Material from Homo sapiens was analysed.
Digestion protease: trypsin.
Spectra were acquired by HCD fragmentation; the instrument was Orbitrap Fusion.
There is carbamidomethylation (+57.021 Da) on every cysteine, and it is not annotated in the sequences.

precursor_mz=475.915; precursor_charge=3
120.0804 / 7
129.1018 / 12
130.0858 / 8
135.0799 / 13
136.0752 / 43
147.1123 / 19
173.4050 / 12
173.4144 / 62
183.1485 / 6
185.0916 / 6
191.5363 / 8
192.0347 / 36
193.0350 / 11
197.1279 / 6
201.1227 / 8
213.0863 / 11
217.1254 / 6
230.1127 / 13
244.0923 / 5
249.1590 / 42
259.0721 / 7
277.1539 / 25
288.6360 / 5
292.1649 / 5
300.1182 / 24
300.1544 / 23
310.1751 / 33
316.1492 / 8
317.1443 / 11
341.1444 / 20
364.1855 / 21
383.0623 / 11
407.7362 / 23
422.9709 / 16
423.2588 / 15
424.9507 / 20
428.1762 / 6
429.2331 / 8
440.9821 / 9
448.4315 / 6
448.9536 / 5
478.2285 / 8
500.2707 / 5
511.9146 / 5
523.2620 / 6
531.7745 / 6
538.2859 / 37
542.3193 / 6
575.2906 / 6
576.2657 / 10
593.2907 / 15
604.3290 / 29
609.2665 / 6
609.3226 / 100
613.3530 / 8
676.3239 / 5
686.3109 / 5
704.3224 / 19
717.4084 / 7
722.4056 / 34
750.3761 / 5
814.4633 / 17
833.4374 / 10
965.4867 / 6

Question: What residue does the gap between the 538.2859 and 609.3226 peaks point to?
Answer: Observed 71.0367, residue mass 71.0371, matched to alanine (A).

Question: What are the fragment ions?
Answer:
y1 +K: 147.11
y2 +Y: 310.18
y3 +L: 423.26
y4 +D: 538.29
y5 +A: 609.32
y6 +L: 722.41
y8 +DQ: 965.49
y9^2+ +P: 531.77
y10^2+ +S: 575.29
b2 +YI: 277.15
b3 +S: 364.19
b5 +PD: 576.27
b6 +Q: 704.32
y1-H2O: 129.10
y1-NH3: 130.09
y2-H2O: 292.16
y7-NH3: 833.44
y9-NH3^2+: 523.26
b6-H2O: 686.31
a2: 249.16
a6: 676.32
int. SP: 185.09
int. IS: 201.12
int. PD: 213.09
int. DQ: 244.09
int. SPD: 300.12
int. LAD: 300.15
int. PDQ: 341.14
int. SPDQ: 428.18
immonium Y: 136.08

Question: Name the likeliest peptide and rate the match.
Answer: {"YISPDQLADLYK": 0.99}

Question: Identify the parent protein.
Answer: Alpha-enolase (ENO1, P06733), residues 270 to 281.

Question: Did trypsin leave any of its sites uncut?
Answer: No, none.

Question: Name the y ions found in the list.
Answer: y1, y2, y3, y4, y5, y6, y8, y9 and y10.

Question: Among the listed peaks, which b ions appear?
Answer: b2, b3, b5 and b6.